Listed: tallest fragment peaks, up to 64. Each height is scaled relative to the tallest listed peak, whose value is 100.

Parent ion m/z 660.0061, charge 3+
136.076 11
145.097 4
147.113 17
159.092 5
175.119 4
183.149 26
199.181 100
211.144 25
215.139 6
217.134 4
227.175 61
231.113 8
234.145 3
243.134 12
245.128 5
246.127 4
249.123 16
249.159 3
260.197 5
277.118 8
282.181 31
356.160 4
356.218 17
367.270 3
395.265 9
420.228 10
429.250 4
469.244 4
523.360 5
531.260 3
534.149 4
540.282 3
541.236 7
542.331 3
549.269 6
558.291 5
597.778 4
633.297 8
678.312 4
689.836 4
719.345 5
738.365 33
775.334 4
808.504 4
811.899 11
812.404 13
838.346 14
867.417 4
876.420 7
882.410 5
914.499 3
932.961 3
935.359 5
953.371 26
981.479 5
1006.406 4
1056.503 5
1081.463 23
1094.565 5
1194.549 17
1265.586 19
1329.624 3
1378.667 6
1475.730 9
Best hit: LLEFPLALKDC(cam)EEC(cam)IK (very strong, 99%)
Calculated mass: 1976.9951 Da
Backbone bonds with an ion: 15 of 15
Protein match: Stress-induced-phosphoprotein 1 (stip1, A0A8C4I188)
Location: 430-445
Observed mass: 1976.996 Da
Residues the ladder does not order: none
Marked peaks: 147.113 y1, 183.149 int(PL-CO), 199.181 a2, 211.144 int(PL), 215.139 int(LE-CO), 217.134 int(FP-CO), 227.175 b2, 243.134 int(LE), 245.128 int(FP), 249.123 int(EF-CO), 260.197 y2, 277.118 int(EF), 282.181 int(PLA), 356.218 b3, 395.265 int(PLAL), 420.228 y3, 429.250 int(FPLA), 523.360 int(PLALK), 531.260 y4-H2O, 534.149 int(DC(cam)EE), 541.236 y8++, 549.269 y4, 597.778 y9++, 633.297 y10++, 678.312 y5, 689.836 y11++, 738.365 y12++, 811.899 y13++, 812.404 y13++ 13C, 838.346 y6, 867.417 y14-H2O++, 876.420 y14++, 932.961 y15++, 935.359 y7-H2O, 953.371 y7, 1081.463 y8, 1194.549 y9, 1265.586 y10, 1378.667 y11, 1475.730 y12

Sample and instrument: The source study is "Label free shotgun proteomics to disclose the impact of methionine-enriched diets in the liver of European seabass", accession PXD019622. The sample under study is from Dicentrarchus labrax. Sample conditions: material: liver; time: 85 days of feeding. Enzyme used for proteolysis: trypsin. The instrument in this experiment was Q Exactive.